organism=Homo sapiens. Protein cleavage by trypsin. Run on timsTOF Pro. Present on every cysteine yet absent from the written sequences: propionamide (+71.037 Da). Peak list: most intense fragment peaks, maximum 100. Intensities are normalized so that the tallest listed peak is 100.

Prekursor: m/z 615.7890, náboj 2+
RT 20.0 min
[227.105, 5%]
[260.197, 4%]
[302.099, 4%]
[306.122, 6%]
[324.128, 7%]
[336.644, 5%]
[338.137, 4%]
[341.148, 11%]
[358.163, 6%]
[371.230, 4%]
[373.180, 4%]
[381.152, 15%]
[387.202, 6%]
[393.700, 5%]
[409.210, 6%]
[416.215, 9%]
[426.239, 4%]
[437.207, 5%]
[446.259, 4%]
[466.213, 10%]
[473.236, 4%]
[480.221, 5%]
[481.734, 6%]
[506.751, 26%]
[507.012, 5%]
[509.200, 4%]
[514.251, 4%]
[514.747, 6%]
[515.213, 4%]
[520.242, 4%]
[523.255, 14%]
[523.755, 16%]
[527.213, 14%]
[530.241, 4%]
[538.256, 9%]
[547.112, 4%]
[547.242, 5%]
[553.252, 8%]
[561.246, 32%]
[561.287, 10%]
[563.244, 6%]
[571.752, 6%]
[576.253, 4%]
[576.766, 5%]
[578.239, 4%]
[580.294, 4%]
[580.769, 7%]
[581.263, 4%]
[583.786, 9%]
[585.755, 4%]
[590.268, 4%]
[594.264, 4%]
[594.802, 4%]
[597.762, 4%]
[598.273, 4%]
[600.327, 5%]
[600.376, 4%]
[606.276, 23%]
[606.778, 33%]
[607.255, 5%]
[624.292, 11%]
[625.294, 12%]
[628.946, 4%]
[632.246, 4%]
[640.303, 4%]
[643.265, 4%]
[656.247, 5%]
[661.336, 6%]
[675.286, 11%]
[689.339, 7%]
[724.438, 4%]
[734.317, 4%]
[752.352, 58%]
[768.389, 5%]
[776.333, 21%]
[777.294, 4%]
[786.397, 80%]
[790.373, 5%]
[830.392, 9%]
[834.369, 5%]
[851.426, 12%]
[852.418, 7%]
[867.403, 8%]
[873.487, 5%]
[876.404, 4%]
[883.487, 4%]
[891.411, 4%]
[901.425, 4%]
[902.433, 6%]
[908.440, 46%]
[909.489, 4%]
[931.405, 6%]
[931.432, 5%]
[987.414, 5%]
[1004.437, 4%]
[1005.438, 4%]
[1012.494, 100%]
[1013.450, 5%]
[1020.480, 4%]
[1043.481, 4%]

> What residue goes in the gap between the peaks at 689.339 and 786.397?
A difference of 97.058 is observed; it matches proline (P), residue mass 97.053.

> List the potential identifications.
AM[Oxidation]PEPQDGELK, near certain, 99%

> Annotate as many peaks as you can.
- y2, 260.197
- DGE internal, 302.099
- y3-H2O, 371.230
- y7++, 393.700
- y4, 446.259
- y9++, 506.751
- y5, 561.287
- y10-NH3++, 571.752
- precursor-CH4SO++, 583.786
- precursor-H2O++, 606.778
- y6, 689.339
- y7-H2O, 768.389
- y7, 786.397
- y9, 1012.494